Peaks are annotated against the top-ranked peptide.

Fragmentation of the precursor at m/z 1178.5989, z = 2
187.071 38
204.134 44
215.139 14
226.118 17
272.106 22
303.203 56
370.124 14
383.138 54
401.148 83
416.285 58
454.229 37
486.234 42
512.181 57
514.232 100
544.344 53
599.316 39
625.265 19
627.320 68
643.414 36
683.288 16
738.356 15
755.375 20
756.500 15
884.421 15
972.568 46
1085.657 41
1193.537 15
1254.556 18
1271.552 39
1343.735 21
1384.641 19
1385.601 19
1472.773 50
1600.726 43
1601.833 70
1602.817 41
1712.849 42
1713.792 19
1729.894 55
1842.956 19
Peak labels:
- 204.134: y2+ +GK
- 303.203: y3+ +V
- 416.285: y4+ +L
- 544.344: y5+ +Q
- 643.414: y6+ +V
- 756.500: y7+ +I
- 972.568: y9+ +SE
- 1085.657: y10+ +L
- 1343.735: y12+ +EE
- 1472.773: y13+ +E
- 1601.833: y14+ +E
- 1729.894: y15+ +Q
- 1842.956: y16+ +L
- 272.106: b2+ +C[Pyro-carbamidomethyl]K
- 401.148: b3+ +E
- 514.232: b4+ +I
- 627.320: b5+ +L
- 755.375: b6+ +Q
- 884.421: b7+ +E
- 1271.552: b10+ +EEE
- 1384.641: b11+ +L
- 1600.726: b13+ +SE
- 1713.792: b14+ +I
- 1712.849: y15-NH3+
- 383.138: b3-H2O+
- 738.356: b6-NH3+
Putative peptide: C[Pyro-carbamidomethyl]KEILQEEEELSEIVQLVGK - 0.75
Measured neutral mass: 2355.183 Da

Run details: Material from Mytilus edulis was analysed. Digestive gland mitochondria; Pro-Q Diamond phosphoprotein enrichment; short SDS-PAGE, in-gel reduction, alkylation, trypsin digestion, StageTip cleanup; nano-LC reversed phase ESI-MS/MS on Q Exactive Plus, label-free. Conditions of this sample: material: digestive gland mitochondria; extract: phosphoprotein enrichment; treatment: hypoxia-reoxygenation (10 min anoxia, 15 min reoxygenation). Cleaved with trypsin.